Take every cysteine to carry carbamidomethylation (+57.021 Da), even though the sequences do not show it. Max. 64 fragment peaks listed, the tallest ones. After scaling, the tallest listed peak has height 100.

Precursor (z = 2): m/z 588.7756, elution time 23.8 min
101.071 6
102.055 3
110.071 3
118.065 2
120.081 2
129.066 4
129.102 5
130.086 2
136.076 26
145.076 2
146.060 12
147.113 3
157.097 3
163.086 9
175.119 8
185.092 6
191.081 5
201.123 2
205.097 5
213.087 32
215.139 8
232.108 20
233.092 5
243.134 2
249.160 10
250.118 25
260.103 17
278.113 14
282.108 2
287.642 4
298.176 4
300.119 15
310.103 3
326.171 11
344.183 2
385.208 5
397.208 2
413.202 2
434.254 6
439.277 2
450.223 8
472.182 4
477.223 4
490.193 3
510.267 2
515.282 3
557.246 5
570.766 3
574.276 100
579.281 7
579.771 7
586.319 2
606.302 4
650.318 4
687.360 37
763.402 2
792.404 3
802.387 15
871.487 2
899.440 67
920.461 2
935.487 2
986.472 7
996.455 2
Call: W[+3.9949]SPDIPACAR (0.90)
Modifications: oxidation to kynurenine on W1; Precursor error: -2.3 ppm; Share of listed intensity explained: 69%; Cleavages seen: 7 of 9; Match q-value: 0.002; Order not fixed by the main ion series: A7-A9
Ion assignments:
157.097 internal SP-CO
163.086 a1
175.119 y1
185.092 internal SP
213.087 internal PD
250.118 a2
260.103 b2-H2O
278.113 b2
282.108 internal SPD-H2O
287.642 y5^2+
300.119 internal SPD
326.171 internal PDI
344.183 y6^2+
397.208 internal DIPA
413.202 internal SPDI
450.223 y8^2+
472.182 b4-H2O
477.223 y4
490.193 b4
557.246 y5-NH3
574.276 y5
579.771 precursor-H2O^2+
687.360 y6
802.387 y7
899.440 y8
986.472 y9

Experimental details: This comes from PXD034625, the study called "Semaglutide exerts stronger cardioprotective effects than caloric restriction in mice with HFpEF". Sample species: Mus musculus. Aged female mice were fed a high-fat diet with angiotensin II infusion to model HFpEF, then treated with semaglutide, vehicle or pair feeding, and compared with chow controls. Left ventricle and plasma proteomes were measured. Conditions of this sample: material: blood plasma. The digesting enzyme was trypsin. Fragmented using HCD.